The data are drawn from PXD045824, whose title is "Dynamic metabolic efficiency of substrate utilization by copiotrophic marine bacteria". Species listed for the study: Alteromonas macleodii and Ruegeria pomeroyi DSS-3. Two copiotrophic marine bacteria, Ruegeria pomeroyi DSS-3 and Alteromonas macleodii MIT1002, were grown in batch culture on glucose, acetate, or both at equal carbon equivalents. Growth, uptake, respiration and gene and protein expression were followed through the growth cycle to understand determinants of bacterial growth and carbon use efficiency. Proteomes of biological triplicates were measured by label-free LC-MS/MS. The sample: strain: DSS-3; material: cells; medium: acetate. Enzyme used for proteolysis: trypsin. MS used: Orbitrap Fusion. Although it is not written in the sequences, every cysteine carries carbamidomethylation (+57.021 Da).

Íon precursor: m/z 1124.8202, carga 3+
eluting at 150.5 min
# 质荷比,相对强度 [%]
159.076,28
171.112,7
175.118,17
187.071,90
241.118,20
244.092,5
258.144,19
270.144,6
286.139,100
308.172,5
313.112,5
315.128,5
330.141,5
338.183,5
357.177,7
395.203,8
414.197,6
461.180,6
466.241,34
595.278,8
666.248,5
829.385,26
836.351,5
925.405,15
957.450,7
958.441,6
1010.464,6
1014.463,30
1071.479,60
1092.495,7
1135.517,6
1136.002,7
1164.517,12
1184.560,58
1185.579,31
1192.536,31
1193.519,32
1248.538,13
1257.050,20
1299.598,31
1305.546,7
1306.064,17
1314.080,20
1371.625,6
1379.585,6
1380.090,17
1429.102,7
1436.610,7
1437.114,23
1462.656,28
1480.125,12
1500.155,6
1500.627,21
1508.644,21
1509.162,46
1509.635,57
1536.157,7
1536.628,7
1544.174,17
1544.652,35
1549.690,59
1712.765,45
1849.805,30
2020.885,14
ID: DAVAGSNMNEGGSYGIHYSYDLGGGASFEAGYR
Conf.: 0.99
Lower-ranked matches: none in contention
Modifications: none
Elemental formula: C145H206N40O52S
Monoisotopic mass: 3371.4425 Da
Mass error: -1.1 ppm
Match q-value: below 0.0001
Source protein: Outer membrane porin (SPO3430, Q5LMY2)
Species: Ruegeria pomeroyi
Fragment assignments: 159.076 [a2] | 171.112 [int AV] | 175.118 [y1] | 187.071 [b2] | 244.092 [int NE] | 258.144 [a3] | 286.139 [b3] | 308.172 [int GIH] | 330.141 [int AGSN] | 338.183 [y2] | 357.177 [b4] | 395.203 [y3] | 414.197 [b5] | 466.241 [y4] | 595.278 [y5] | 829.385 [y7] | 925.405 [y17^2+] | 957.450 [y9] | 1010.464 [y19^2+] | 1014.463 [y10] | 1071.479 [y11] | 1135.517 [y21^2+] | 1184.560 [y12] | 1192.536 [y23^2+] | 1248.538 [y24-NH3^2+] | 1257.050 [y24^2+] | 1299.598 [y13] | 1305.546 [y25-NH3^2+] | 1314.080 [y25^2+] | 1379.585 [y26^2+] | 1380.090 [y26^2+ 13C] | 1436.610 [y27^2+] | 1437.114 [y27^2+ 13C] | 1462.656 [y14] | 1480.125 [y28^2+] | 1500.155 [y29-NH3^2+] | 1508.644 [y29^2+] | 1509.162 [b31-H2O^2+] | 1509.635 [b31-NH3^2+] | 1544.174 [y30^2+] | 1549.690 [y15] | 1712.765 [y16] | 1849.805 [y17]